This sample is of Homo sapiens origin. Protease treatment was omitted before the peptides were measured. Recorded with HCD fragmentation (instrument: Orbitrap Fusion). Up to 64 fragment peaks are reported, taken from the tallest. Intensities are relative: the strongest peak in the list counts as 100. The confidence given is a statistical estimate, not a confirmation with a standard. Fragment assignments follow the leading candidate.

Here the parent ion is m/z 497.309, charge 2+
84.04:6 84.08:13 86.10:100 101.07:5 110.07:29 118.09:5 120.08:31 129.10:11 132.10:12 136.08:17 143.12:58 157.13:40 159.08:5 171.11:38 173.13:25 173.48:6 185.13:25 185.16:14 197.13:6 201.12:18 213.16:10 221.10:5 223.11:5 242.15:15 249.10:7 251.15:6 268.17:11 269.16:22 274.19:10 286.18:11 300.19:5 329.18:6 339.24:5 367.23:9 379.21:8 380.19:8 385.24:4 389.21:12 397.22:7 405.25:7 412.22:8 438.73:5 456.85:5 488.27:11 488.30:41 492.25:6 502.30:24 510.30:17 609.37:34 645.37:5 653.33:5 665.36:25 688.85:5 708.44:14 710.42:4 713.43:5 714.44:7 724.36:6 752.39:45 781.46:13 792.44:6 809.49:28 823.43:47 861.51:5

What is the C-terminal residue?
Leucine or isoleucine (L/I).

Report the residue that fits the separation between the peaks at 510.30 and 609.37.
Gap: 99.07 | Match: valine (V) | Residue mass: 99.07

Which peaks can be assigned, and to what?
m/z 132.10: y1 +L
m/z 269.16: y2 +H
m/z 397.22: y3 +Q
m/z 510.30: y4 +I
m/z 609.37: y5 +V
m/z 708.44: y6 +V
m/z 809.49: y7 +T
m/z 405.25: y7^2
m/z 185.13: b2 +AL
m/z 286.18: b3 +T
m/z 385.24: b4 +V
m/z 251.15: y2-18
m/z 379.21: y3-18
m/z 380.19: y3-17
m/z 268.17: b3-18
m/z 367.23: b4-18
m/z 157.13: a2
m/z 488.30: prec-18^2
m/z 173.13: internal TV-28
m/z 185.16: internal VI-28
m/z 201.12: internal TV
m/z 213.16: internal VI
m/z 242.15: internal IQ
m/z 300.19: internal TVV
m/z 84.04: Imm-Q-17
m/z 86.10: Imm-L/I
m/z 101.07: Imm-Q
m/z 110.07: Imm-H

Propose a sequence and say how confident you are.
ALTVVIQHL (near certain)

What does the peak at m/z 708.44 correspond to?
The signal at m/z 708.44 corresponds to y6, namely the last 6 residues (VVIQHL), charge 1+.

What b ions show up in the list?
b2, b3 and b4.